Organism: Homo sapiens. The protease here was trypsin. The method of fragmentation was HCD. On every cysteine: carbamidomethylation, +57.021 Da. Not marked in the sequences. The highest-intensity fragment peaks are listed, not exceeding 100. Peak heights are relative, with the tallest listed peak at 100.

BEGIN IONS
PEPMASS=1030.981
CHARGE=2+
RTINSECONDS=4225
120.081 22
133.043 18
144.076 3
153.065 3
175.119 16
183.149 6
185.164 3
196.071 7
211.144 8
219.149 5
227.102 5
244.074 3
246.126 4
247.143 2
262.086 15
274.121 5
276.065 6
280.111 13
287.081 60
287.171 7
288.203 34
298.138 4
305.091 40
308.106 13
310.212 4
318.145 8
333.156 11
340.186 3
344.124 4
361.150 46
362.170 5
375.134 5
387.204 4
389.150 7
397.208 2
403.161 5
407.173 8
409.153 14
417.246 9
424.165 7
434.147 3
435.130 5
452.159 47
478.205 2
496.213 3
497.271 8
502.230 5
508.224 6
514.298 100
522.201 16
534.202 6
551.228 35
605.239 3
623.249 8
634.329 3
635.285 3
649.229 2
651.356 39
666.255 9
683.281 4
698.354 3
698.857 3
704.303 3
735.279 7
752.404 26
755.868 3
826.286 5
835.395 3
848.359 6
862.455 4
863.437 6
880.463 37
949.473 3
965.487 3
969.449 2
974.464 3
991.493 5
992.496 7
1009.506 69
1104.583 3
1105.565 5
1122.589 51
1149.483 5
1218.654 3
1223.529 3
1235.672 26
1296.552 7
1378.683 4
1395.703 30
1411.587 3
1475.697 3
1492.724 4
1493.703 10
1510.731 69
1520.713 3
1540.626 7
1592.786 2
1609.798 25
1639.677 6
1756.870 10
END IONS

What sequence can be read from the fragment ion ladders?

The neutral mass calculated from the precursor m/z 1030.981 and charge 2+ is 2059.947 Da.

y series, reading in from the C-terminus, initial value water plus a proton (19.018):
y1 175.119: +156.101 = R
y2 288.203: +113.084 = L/I
y3 417.246: +129.043 = E
y4 514.298: +97.052 = P
y5 651.356: +137.058 = H
y6 752.404: +101.048 = T
y7 880.463: +128.059 = Q
y8 1009.506: +129.043 = E
y9 1122.589: +113.083 = L/I
y10 1235.672: +113.083 = L/I
y11 1395.703: +160.031 = C(+57.02)
y12 1510.731: +115.028 = D
y13 1609.798: +99.067 = V
y14 1756.870: +147.072 = F
What remains between the final y ion and the whole peptide (MH+)? 304.08 = a stretch of undetermined residues

b-ion ladder, read starting at the N-terminus, from a single proton (1.007):
b(n) 305.091: +304.084 = a stretch of undetermined residues
b(n) 452.159: +147.068 = F
b(n) 551.228: +99.069 = V
b(n) 666.255: +115.027 = D
b(n) 826.286: +160.031 = C(+57.02)

Partial sequence: [304.084]FVDCLLEQTHPELR. Leu and Ile weigh the same, so both are written L.

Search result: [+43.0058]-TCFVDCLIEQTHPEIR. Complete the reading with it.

304.084 = [+43.0058]-TC[+57.0215] (calculated 304.084)
The whole peptide comes to 2059.946 Da, against 2059.947 measured.

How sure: 99%
Peak annotations:
- 175.119: y1
- 288.203: y2
- 417.246: y3
- 514.298: y4
- 651.356: y5
- 752.404: y6
- 880.463: y7
- 1009.506: y8
- 1122.589: y9
- 1235.672: y10
- 1395.703: y11
- 698.354: y11++
- 1510.731: y12
- 755.868: y12++
- 1609.798: y13
- 1756.870: y14
- 305.091: b2
- 452.159: b3
- 551.228: b4
- 666.255: b5
- 826.286: b6
- 497.271: y4-NH3
- 634.329: y5-NH3
- 862.455: y7-H2O
- 863.437: y7-NH3
- 991.493: y8-H2O
- 1104.583: y9-H2O
- 1105.565: y9-NH3
- 1218.654: y10-NH3
- 1378.683: y11-NH3
- 1492.724: y12-H2O
- 1493.703: y12-NH3
- 287.081: b2-H2O
- 434.147: b3-H2O
- 424.165: a3
- 219.149: internal FV-CO
- 227.102: internal PE
- 246.126: internal CL-CO
- 247.143: internal FV
- 274.121: internal CL
- 276.065: internal DC
- 280.111: internal CF-CO
- 308.106: internal CF
- 340.186: internal PEI
- 362.170: internal FVD
- 375.134: internal VDC
- 387.204: internal CLI
- 389.150: internal DCL
- 407.173: internal CFV
- 496.213: internal EQTH
- 502.230: internal DCLI
- 522.201: internal CFVD
- 120.081: imm. F
- 133.043: imm. C(cam)
- 698.857: y11++ 13C